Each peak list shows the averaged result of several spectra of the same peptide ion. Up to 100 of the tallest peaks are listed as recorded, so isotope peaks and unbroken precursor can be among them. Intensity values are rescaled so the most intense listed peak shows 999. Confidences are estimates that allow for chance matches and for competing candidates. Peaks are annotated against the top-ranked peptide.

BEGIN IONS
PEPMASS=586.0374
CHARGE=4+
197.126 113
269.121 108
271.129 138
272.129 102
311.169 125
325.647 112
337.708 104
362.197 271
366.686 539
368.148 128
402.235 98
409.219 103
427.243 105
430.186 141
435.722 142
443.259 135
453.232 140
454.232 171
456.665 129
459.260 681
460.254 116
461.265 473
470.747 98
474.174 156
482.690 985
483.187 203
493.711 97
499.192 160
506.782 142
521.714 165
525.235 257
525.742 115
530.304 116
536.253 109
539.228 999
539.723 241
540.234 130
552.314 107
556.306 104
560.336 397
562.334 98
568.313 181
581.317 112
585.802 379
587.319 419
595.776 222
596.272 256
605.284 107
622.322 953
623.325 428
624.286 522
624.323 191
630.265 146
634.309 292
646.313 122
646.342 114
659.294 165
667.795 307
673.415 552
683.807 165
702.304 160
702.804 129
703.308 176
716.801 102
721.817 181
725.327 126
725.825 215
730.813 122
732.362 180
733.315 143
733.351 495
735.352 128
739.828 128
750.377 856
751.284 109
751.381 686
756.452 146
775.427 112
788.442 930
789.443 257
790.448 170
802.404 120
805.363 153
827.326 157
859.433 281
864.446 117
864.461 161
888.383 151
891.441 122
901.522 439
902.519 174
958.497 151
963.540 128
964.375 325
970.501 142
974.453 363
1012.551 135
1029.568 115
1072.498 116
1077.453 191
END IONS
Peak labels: 402.235 is y3 +LNR; 459.260 is y4 +G; 622.322 is y5 +Y; 750.377 is y6 +Q; 735.352 is y21³⁺; 368.148 is b7²⁺; 964.375 is b9 +ND; 482.690 is b9²⁺; 1077.453 is b10 +L; 539.228 is b10²⁺; 595.776 is b11²⁺ +L; 624.286 is b12²⁺ +G; 667.795 is b13²⁺ +S; 739.828 is b15²⁺ +SG; 605.284 is y5-NH3; 733.351 is y6-NH3; 630.265 is b6-H2O; 474.174 is b9-NH3²⁺; 659.294 is b13-NH3²⁺; 702.304 is b14-H2O²⁺; 730.813 is b15-H2O²⁺; 430.186 is internal SNDL; 483.187 is b9²⁺ isotope; 539.723 is b10²⁺ isotope; 596.272 is b11²⁺ isotope; 623.325 is y5 isotope; 624.323 is y5 2nd isotope; 702.804 is b14-H2O²⁺ isotope; 703.308 is b14-H2O²⁺ 2nd isotope; 751.381 is y6 isotope
Sequences that fit:
1) HTASHNSNDLLGSSGIQYGLNR: 0.99
Modifications: none
Calculated mass: 2340.1207 Da
Cleavages seen: 12 of 21
Order not shown by the fragments: T2-S7, N8-D9, S14-G15, L20-R22

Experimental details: The sample was obtained from Zea mays. MS2 fragmentation method: CID.